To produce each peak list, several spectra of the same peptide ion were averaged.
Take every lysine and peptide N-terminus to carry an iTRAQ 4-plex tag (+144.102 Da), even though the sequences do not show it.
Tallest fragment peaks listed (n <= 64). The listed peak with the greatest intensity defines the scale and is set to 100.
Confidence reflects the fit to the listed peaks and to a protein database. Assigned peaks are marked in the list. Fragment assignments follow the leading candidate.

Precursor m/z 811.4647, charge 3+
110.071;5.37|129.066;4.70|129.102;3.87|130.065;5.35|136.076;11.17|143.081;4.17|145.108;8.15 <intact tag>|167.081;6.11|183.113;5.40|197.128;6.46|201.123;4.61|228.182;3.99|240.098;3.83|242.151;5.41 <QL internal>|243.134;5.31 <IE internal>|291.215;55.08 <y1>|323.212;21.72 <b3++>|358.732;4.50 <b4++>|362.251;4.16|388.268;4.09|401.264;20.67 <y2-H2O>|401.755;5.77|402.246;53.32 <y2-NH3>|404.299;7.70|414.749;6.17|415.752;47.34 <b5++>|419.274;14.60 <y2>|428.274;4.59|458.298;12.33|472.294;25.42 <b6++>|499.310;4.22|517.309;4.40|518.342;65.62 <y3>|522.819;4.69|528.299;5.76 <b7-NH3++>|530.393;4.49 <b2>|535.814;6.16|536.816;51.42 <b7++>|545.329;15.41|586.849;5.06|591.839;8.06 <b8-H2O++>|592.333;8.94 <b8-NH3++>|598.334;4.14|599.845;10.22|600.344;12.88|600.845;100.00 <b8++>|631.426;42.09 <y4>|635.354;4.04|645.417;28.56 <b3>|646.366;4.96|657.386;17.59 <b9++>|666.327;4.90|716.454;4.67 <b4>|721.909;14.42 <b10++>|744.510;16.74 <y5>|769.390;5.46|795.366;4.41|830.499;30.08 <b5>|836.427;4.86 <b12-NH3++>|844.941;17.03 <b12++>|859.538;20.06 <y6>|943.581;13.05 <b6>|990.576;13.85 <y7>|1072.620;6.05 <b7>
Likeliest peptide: KIDANIEQLEMDLLVQK
P(correct): 0.99
Could also be: -
Calculated monoisotopic mass: 2431.3722 Da

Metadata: Sample species: Plasmodium falciparum. These are HCD spectra.